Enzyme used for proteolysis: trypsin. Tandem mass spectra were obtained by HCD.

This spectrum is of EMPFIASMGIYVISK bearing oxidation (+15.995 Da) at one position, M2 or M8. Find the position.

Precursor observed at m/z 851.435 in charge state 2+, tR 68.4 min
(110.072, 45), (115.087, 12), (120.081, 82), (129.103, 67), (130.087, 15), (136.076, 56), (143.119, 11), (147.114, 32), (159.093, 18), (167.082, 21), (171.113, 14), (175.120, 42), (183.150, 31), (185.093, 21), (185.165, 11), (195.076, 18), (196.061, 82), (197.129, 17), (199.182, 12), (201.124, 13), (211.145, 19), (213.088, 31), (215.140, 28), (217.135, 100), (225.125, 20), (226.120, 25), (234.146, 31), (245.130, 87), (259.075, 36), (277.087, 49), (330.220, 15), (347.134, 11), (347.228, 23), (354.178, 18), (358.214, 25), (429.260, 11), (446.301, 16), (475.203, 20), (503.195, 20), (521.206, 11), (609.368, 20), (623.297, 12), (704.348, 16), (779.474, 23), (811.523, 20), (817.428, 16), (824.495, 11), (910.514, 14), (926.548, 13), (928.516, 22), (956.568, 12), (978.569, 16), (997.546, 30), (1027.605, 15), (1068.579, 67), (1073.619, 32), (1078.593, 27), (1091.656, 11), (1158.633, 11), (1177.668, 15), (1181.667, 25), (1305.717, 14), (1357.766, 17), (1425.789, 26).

On the basis of b2 at 277.087, y9 at 997.546 and y10 at 1068.579, the site that fits is M2, not M8. The answer is M2, corresponding to EM[+15.9949]PFIASMGIYVISK.

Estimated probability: 0.99
Explained peaks:
120.08,Imm-F
129.10,y1-18
130.09,y1-17
136.08,Imm-Y
147.11,y1
213.09,b2-64
234.15,y2
259.08,b2-18
277.09,b2
347.23,y3
358.21,int(PFI)
446.30,y4
503.20,b4-18
521.21,b4
609.37,y5
779.47,y7
910.51,y8
997.55,y9
1068.58,y10
1181.67,y11
1425.79,y13